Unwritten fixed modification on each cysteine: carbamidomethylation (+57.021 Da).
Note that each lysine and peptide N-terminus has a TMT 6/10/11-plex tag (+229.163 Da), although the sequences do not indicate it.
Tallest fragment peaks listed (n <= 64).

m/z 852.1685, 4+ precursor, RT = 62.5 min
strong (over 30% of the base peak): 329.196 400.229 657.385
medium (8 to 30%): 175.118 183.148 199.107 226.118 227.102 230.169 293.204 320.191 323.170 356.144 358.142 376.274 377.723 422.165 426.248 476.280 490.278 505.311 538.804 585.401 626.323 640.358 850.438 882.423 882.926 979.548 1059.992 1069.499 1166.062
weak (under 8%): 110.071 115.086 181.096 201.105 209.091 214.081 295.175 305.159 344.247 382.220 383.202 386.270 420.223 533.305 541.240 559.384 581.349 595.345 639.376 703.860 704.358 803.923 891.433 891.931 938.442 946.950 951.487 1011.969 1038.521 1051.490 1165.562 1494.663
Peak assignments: y1 175.12, int PE-CO 199.11, int PE-H2O 209.09, int PQ 226.12, int PE 227.10, cleaved tag 230.17, b4-H2O(2+) 320.19, int PPQ 323.17, b4(2+) 329.20, int PEE 356.14, int EPM 358.14, b5(2+) 377.72, y3-H2O 382.22, y3-NH3 383.20, b1 386.27, y3 400.23, int PPQP 420.22, b6(2+) 426.25, b7(2+) 490.28, int PPQPL 533.31, b8(2+) 538.80, b9(2+) 595.35, y5 626.32, b4-H2O 639.38, b4-NH3 640.36, b4 657.39, y13-H3PO4(2+) 703.86, y13-H3PO4(2+)+i 704.36, y16-H3PO4(2+) 882.42, y16-H3PO4(2+)+i 882.93, y17-H3PO4(2+) 946.95, b15(2+) 951.49, b7 979.55, y19-H3PO4(2+) 1059.99
Peptide call: RVGDPPQPLPEEPMEVQGAERAS(+79.97)PEPQR, probability 90%
Molecular formula: C139[13C]4H231N41[15N]O50PS
Mass error: +1.8 ppm
Matched intensity: 72%
Protein's organism: Homo sapiens
Neutral mass: 3404.645 Da
Residues the ladder does not order: V2-D4, P10-E15, V16-S23, P24-E25, P26-Q27

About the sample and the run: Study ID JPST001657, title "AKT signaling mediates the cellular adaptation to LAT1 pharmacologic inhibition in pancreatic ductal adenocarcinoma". organism=Homo sapiens. Protease used: trypsin. Instrument = Q Exactive.